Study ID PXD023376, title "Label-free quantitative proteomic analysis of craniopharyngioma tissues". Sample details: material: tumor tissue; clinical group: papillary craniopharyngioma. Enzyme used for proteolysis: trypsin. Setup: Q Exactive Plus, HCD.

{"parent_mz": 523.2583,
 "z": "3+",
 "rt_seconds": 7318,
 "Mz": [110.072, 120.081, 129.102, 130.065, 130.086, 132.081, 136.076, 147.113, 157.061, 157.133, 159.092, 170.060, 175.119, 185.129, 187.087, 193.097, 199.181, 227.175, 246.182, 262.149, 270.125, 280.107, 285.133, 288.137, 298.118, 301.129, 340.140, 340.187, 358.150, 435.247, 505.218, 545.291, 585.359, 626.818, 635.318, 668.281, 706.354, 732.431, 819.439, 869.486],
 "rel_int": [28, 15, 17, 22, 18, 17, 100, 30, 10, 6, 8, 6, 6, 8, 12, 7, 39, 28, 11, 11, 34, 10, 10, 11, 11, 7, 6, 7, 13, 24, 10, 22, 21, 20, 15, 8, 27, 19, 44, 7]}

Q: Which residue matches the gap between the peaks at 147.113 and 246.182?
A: Gap of 99.069 observed, consistent with residue mass 99.068 for valine (V).

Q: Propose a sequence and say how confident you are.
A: EWYGYHFPELVK
ID confidence: 0.99

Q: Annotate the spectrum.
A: immonium H (110.072); immonium F (120.081); y1-18 (129.102); y1-17 (130.086); immonium Y (136.076); y1 (147.113); immonium W (159.092); y2 (246.182); internal HF (285.133); a2 (288.137); b2-18 (298.118); internal YH (301.129); internal PEL (340.187); internal GYH (358.150); y7^2 (435.247); internal GYHF (505.218); y9^2 (545.291); y5 (585.359); y10^2 (626.818); y6 (732.431); y7 (869.486)